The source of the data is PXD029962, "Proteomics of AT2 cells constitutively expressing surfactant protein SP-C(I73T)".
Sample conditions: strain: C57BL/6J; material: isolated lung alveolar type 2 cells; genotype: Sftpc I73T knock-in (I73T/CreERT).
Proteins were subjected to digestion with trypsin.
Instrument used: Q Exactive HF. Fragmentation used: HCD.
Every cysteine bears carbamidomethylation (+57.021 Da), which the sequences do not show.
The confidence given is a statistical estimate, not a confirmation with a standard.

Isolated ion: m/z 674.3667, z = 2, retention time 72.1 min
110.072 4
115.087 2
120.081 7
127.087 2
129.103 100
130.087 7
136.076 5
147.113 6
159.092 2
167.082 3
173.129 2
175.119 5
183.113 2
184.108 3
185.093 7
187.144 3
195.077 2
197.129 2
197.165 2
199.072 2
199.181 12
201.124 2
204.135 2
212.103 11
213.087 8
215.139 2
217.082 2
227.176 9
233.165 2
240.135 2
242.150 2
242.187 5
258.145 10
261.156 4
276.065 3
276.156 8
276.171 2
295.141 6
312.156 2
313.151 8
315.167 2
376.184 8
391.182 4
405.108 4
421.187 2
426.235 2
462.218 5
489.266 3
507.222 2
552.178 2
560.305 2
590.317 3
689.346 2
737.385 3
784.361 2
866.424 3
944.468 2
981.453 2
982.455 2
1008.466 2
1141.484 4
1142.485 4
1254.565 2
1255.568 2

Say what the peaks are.
129.103 = y1-H2O; 130.087 = y1-NH3; 147.113 = y1; 199.181 = a2; 204.135 = y2; 227.176 = b2; 261.156 = y3; 376.184 = y4; 489.266 = y5; 560.305 = y6; 689.346 = y7; 944.468 = y10-CH4SO; 1008.466 = y10

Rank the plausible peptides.
LLLATM(ox)EALN(deam)GGK - 0.99

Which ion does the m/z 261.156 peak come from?
What appears at m/z 261.156 is y3, namely the last 3 residues (GGK), charge 1+.

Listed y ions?
y1, y2, y3, y4, y5, y6, y7 and y10.

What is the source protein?
Aldehyde dehydrogenase 1A1 (Aldh1a1, P24549), residues 101 to 113.

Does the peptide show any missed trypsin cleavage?
None present.